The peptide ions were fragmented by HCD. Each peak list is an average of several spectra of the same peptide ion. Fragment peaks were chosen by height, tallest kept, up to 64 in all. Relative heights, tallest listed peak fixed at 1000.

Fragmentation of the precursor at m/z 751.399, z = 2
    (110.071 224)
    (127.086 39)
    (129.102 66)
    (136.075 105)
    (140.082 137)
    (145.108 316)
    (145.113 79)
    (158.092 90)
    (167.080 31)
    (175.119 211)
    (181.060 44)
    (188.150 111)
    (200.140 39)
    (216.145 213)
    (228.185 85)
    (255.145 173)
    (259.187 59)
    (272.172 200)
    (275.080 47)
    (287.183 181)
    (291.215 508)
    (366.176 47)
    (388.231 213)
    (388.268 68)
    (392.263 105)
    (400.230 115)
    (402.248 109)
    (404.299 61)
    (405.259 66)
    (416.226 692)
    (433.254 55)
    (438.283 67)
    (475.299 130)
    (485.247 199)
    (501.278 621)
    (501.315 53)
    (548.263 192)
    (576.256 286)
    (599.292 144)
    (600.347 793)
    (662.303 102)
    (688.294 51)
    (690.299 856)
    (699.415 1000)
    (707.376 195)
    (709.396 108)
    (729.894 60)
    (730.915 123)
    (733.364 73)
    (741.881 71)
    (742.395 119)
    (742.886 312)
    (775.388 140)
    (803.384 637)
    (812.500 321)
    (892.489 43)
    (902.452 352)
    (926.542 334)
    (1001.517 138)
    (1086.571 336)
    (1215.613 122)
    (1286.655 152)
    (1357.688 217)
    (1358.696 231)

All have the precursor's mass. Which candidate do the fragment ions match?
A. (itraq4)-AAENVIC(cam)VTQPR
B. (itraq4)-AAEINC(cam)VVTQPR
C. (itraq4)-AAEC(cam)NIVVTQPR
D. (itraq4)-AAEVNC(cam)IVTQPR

C ((itraq4)-AAEC(cam)NIVVTQPR). How many b and y ions does each candidate match? 14 for A, 15 for B, 19 for C and 13 for D.

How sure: 99%
Interpreted peaks: 175.119 [y1]; 272.172 [y2]; 400.230 [y3]; 501.278 [y4]; 600.347 [y5]; 699.415 [y6]; 812.500 [y7]; 926.542 [y8]; 1086.571 [y9]; 1215.613 [y10]; 1286.655 [y11]; 216.145 [b1]; 287.183 [b2]; 416.226 [b3]; 576.256 [b4]; 690.299 [b5]; 803.384 [b6]; 902.452 [b7]; 1001.517 [b8]; 158.092 [y1-NH3]; 255.145 [y2-NH3]; 188.150 [a1]; 259.187 [a2]; 388.231 [a3]; 548.263 [a4]; 662.303 [a5]; 775.388 [a6]; 742.395 [p-H2O 2+]; 742.886 [p-NH3 2+]; 275.080 [internal C(cam)N]; 145.108 [whole tag]